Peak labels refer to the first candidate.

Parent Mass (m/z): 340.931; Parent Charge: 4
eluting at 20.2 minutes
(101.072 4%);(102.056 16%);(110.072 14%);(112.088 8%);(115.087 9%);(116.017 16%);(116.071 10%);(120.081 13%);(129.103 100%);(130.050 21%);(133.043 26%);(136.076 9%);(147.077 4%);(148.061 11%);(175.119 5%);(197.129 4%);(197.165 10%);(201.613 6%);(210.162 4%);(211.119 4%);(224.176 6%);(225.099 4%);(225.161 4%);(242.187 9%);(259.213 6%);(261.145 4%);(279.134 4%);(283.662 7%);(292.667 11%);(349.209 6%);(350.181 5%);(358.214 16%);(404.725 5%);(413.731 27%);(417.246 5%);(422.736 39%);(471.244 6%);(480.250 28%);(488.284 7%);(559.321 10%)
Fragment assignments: 148.06 = y_1 +E, 261.15 = y_2 +L, 417.25 = y_3 +R, 488.28 = y_4 +A, 559.32 = y_5 +A, 358.21 = y_6++ +R, 422.74 = y_7++ +E, 480.25 = y_8++ +D, 242.19 = b_2 +KL, 201.61 = b_3++ +C(+57.02), 130.05 = y_1-H2O, 349.21 = y_6-H2O++, 413.73 = y_7-H2O++, 471.24 = y_8-H2O++, 224.18 = b_2-H2O, 225.16 = b_2-NH3, 102.06 = imm(E), 112.09 = imm(R-NH3), 133.04 = imm(C(cam))
ID: KLC(+57.02)DERAARLE [0.99]
Modified residues: carbamidomethylation on C3 | Formula: C55H97N19O19S | Share of listed intensity explained: 51% | Backbone bonds with an ion: 9 of 10 | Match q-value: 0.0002 | Observed mass: 1359.695 Da | Order not fixed by the main ion series: K1-L2

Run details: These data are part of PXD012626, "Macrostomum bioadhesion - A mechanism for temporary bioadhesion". Sample: Macrostomum lignano. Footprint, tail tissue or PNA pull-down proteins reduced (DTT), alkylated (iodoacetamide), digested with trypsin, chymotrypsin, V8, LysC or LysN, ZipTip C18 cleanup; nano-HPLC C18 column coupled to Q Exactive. The sample: strain: DV1; material: tail tissue; extract: deglycosylated. Cleavage enzyme: Lys-N. Mass spectrometer Q Exactive, fragmentation HCD.